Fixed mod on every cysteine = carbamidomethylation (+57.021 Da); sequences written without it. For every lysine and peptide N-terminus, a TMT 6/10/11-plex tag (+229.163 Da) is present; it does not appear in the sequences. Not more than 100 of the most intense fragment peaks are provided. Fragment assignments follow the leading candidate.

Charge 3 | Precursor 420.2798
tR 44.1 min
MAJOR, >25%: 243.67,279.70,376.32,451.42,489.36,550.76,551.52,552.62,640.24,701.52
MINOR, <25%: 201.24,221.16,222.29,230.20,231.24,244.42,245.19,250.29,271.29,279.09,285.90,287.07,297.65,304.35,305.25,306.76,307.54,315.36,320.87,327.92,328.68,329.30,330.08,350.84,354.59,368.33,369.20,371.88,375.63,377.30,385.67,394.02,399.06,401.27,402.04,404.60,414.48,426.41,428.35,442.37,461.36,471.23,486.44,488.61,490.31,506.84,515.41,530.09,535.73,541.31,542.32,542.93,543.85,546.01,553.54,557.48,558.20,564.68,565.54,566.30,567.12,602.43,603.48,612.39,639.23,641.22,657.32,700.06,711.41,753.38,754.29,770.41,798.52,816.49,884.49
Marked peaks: 222.29 [b2²⁺], 245.19 [y2²⁺], 279.70 [b3²⁺], 329.30 [b4²⁺], 376.32 [y1], 377.30 [y1 13C], 385.67 [b5²⁺], 414.48 [parent-H2O³⁺], 442.37 [b6²⁺], 489.36 [y2], 490.31 [y2 13C], 541.31 [b3-NH3], 558.20 [b3], 602.43 [y3], 603.48 [y3 13C], 701.52 [y4], 798.52 [y5-H2O]
Likeliest peptide: GRDVILK
Confidence in the match: almost certain, 99%
Modified residues: only the fixed ones; Formula: C51[13C]8H105N13[15N]2O14; Calculated mass: 1257.8175 Da; Error: +0.1 ppm; Matched intensity: 39%; Backbone bonds with an ion: 5 of 6; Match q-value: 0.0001; From protein: Neural cell adhesion molecule 1 (Ncam1, P13595); Residues: 155-161; Neutral mass: 1257.818 Da

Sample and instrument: The origin of the sample is Mus musculus. Protease: trypsin. Method used for fragmentation: CID. Fragments were measured at unit resolution, so match them within 0.5 m/z.